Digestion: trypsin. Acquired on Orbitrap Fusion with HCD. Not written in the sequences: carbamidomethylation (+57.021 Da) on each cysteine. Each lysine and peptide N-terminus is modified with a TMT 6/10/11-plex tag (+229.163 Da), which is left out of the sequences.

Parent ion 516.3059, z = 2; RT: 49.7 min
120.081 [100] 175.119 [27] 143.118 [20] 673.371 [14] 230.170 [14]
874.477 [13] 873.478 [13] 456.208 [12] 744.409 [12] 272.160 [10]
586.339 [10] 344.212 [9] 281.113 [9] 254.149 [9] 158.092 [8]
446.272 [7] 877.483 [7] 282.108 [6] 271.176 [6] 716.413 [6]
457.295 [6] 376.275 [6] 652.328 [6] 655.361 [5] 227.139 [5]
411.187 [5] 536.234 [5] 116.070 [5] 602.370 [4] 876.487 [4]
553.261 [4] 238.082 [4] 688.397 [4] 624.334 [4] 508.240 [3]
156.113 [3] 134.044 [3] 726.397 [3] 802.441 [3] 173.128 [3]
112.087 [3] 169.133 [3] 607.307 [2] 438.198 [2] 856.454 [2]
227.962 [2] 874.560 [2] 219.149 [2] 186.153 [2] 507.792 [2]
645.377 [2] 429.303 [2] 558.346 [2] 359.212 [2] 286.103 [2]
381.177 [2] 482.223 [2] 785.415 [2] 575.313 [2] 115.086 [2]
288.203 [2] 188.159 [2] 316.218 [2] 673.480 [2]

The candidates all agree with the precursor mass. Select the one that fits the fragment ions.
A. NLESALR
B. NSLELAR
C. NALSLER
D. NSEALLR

Answer: A
The number of matched b and y ions is 10 for A, 4 for B, 3 for C and 5 for D.

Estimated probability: 95%
Labelled peaks: 175.119 (y1); 673.371 (b4); 230.170 (cleaved tag); 744.409 (b5); 272.160 (SAL internal); 586.339 (b3); 344.212 (b1); 254.149 (SAL-H2O internal); 158.092 (y1-NH3); 446.272 (y4); 271.176 (y2-NH3); 716.413 (a5); 457.295 (b2); 655.361 (b4-H2O); 688.397 (y6); 726.397 (b5-H2O); 112.087 (R-NH3 immonium); 507.792 (precursor-NH3++); 645.377 (a4); 429.303 (a2); 558.346 (a3); 575.313 (y5); 288.203 (y2); 316.218 (a1)